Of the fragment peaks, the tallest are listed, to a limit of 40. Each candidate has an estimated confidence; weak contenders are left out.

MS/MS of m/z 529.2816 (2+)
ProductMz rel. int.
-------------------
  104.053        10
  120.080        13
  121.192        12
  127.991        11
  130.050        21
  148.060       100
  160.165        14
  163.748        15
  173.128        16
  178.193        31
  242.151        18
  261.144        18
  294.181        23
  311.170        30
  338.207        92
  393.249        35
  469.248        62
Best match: [-17.0265]-QLLMLQSLE (99%)
Mods: cyclisation to pyroglutamate on the N-terminus | Elemental formula: C47H80N10O15S | Monoisotopic mass: 1056.5525 Da | Precursor error: -3.7 ppm | Backbone bonds with an ion: 4 of 8 | Source protein: AP-2 complex subunit sigma (AP2S1, P53680) | Residues: 134-142 | Organism: Homo sapiens | Residues whose order the peaks leave open: Q1-L3, L5-S7
Fragment matches: 104.053 is imm. M | 130.050 is y(1)-H2O+ | 148.060 is y(1)+ | 242.151 is LQ internal | 261.144 is y(2)+ | 338.207 is b(3)+ | 469.248 is b(4)+

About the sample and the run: Species: Homo sapiens. Experimental condition: material: retinal pigment epithelium, organelle-enriched fraction; clinical group: no AMD (Minnesota Grading System stage 1). Digested with trypsin. These spectra were measured on Orbitrap Fusion Lumos.